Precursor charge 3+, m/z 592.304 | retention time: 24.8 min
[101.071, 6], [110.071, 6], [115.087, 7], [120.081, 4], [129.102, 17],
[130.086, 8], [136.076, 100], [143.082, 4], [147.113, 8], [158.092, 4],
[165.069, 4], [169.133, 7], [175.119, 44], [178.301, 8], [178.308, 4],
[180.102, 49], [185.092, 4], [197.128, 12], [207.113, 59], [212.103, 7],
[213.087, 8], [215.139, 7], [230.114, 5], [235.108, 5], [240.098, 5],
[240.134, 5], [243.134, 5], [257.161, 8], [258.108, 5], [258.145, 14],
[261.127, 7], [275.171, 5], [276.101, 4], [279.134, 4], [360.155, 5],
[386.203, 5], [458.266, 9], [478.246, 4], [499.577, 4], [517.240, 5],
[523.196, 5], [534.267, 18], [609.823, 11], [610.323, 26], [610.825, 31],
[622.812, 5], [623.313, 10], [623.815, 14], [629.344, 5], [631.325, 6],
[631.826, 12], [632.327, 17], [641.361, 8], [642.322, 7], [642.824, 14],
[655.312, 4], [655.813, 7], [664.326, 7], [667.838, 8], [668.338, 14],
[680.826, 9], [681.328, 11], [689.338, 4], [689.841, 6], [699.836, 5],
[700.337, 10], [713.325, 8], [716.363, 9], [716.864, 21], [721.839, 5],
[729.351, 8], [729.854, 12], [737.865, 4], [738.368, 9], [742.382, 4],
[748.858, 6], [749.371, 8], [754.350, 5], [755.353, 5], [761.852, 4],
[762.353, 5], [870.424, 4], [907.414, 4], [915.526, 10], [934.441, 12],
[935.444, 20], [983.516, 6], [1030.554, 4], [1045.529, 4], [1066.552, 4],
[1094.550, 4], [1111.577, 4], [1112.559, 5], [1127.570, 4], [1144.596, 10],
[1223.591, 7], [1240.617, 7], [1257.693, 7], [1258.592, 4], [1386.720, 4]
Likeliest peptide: LM(+15.99)QELNDERLLEQK
Reliability: 0.90
Formula: C74H127N21O27S
Calculated mass: 1773.8931 Da
Intensity explained: 14%
Fragment ions:
y1 +K: 147.113
y2 +Q: 275.171
y7: 915.526
y7^2: 458.266
y8 +D: 1030.554
y9 +N: 1144.596
y10^2 +L: 629.344
y11 +E: 1386.720
b2 +LM(+15.99): 261.127
y1-H2O: 129.102
y1-NH3: 130.086
y2-H2O: 257.161
y2-NH3: 258.145
y3-H2O: 386.203
y9-NH3: 1127.570
b2-CH4SO: 197.128
Q immonium: 101.071

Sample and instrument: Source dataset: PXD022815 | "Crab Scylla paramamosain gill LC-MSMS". The sample analysed here came from Scylla paramamosain. Proteins were digested with trypsin. Run on Orbitrap Fusion Lumos, fragmented with HCD.